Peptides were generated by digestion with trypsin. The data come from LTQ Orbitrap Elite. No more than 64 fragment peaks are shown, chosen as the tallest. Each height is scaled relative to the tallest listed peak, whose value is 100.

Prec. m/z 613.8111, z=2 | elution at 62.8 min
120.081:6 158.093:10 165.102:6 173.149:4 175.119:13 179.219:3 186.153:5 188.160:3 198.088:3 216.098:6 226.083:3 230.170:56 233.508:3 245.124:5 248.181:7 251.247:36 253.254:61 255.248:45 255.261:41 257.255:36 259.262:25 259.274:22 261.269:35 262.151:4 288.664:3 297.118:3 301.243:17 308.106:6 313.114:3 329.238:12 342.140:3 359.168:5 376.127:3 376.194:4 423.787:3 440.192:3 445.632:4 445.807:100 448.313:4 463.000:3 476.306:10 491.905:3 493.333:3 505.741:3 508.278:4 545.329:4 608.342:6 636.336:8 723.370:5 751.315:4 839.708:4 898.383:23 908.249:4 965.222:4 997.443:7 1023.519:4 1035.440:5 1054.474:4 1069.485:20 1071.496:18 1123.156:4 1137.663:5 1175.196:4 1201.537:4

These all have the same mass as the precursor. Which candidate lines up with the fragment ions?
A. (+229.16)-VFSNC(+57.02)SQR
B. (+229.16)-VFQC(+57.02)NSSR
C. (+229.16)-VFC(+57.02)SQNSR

Candidate C. Matched ions (b and y): 5 for A, 6 for B and 9 for C.

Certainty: 0.99
Fragment matches: [(175.119, "y1"), (262.151, "y2"), (376.194, "y3"), (751.315, "y6"), (898.383, "y7"), (329.238, "b1"), (476.306, "b2"), (636.336, "b3"), (723.370, "b4"), (158.093, "y1-NH3"), (245.124, "y2-NH3"), (359.168, "y3-NH3"), (301.243, "a1"), (448.313, "a2"), (608.342, "a3"), (120.081, "imm F"), (230.170, "whole tag")]